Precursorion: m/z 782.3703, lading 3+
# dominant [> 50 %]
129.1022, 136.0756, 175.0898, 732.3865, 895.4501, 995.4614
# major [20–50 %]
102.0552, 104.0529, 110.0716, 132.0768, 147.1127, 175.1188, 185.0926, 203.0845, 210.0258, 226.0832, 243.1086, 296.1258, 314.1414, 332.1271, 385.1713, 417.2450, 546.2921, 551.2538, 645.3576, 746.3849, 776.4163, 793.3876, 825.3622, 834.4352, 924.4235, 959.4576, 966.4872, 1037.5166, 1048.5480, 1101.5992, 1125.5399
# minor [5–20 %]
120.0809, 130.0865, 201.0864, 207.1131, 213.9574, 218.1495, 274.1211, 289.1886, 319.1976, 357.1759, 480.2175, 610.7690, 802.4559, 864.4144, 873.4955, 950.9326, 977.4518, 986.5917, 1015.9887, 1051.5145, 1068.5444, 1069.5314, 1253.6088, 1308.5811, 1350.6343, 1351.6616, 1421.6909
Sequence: unknown

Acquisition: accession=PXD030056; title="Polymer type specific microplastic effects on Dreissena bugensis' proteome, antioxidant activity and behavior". Source organism: Dreissena rostriformis bugensis. Digestive gland lysed in urea/thiourea/CHAPS buffer, sonicated, reduced, alkylated and trypsin-digested in solution; nano-LC on PepMap C18 (50 cm) with 170 min gradient; Q Exactive HF-X data-dependent acquisition, top 15. Sample conditions: material: digestive gland. Enzyme used for proteolysis: trypsin. The measurements were made on Q Exactive HF-X.